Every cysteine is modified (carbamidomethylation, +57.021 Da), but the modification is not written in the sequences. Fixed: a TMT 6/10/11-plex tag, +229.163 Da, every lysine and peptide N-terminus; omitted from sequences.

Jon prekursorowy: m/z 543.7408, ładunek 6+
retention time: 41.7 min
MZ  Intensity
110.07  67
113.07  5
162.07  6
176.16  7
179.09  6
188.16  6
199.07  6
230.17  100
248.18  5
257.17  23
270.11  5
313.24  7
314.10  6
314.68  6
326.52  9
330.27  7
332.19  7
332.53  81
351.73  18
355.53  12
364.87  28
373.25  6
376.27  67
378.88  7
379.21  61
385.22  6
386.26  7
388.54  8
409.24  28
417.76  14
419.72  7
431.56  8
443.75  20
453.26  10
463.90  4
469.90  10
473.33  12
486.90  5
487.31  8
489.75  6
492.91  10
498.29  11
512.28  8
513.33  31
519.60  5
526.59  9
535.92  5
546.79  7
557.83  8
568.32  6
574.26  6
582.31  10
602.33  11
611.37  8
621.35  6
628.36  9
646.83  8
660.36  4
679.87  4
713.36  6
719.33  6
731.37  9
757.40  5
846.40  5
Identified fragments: y1 at 376.27, y2 at 513.33, y2(2+) at 257.17, y3 at 628.36, y3(2+) at 314.68, y4 at 757.40, y5(2+) at 557.83, y7(2+) at 679.87, b2(2+) at 351.73, b3(2+) at 409.24, b4-H3PO4(2+) at 443.75, b5-H3PO4(2+) at 512.28, int(DEK) at 602.33, int(EDEK) at 731.37, immonium H at 110.07, tag ion at 230.17
Call: KDDS[+79.9663]HS[+79.9663]AEDS[+79.9663]EDEKEDHK
Match probability: 98%
Runners-up: -
Chemical formula: C114[13C]16H208N29[15N]4O57P3; Explained intensity: 46%; Bond coverage: 8 of 17; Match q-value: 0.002; Source protein: Nuclear ubiquitous casein and cyclin-dependent kinase substrate 1 (NUCKS1, Q9H1E3); Residues: 70-87; Protein's organism: Homo sapiens; Order not fixed by the main ion series: K1-D2, S4-E11, D12-E13

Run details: This sample is of Homo sapiens origin. Experimental condition: material: biliary tract cancer cells; strain: KKU-055; time: 30 min; extract: Fe(III)-IMAC phosphopeptide enrichment. The proteins were cleaved with trypsin. The spectra were recorded on Q Exactive.